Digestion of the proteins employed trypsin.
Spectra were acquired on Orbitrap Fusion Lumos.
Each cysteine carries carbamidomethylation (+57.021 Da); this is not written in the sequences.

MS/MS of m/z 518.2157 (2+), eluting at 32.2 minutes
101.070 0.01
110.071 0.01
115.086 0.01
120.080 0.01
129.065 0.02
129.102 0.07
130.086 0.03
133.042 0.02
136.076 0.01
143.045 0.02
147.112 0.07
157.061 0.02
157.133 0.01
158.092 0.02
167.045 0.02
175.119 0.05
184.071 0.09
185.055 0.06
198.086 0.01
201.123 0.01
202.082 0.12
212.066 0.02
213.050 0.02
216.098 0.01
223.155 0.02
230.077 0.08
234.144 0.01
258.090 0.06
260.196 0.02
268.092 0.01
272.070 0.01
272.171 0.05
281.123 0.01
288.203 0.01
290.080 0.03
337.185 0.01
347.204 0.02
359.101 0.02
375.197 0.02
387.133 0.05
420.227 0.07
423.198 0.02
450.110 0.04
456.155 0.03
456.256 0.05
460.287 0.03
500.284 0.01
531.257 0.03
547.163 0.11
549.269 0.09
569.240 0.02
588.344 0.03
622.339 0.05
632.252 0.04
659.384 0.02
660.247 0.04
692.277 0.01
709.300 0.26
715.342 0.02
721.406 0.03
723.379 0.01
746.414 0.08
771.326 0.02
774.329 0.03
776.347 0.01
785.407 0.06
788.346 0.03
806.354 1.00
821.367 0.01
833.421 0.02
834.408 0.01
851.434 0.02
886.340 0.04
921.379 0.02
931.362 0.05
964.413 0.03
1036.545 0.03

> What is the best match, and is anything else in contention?
1) NDPCECIK - 0.99

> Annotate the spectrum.
806.354 [y_6], 709.300 [y_5], 202.082 [a_2], 547.163 [internal-PCEC], 549.269 [y_4], 230.077 [b_2], 420.227 [y_3], 129.102 [y_1-H2O], 147.112 [y_1], 258.090 [internal-PC], 387.133 [internal-PCE], 450.110 [internal-CEC], 660.247 [internal-PCECI], 531.257 [y_4-H2O], 130.086 [y_1-NH3], 290.080 [internal-CE], 788.346 [y_6-H2O], 213.050 [b_2-NH3], 260.196 [y_2], 212.066 [b_2-H2O], 921.379 [y_7], 133.042 [immonium C(cam)], 272.070 [internal-CE-H2O], 692.277 [y_5-NH3]

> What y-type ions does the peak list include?
y1, y2, y3, y4, y5, y6 and y7.

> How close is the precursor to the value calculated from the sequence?
The theoretical m/z is 518.2153, which gives an error of +0.7 ppm.

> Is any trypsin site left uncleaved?
None present.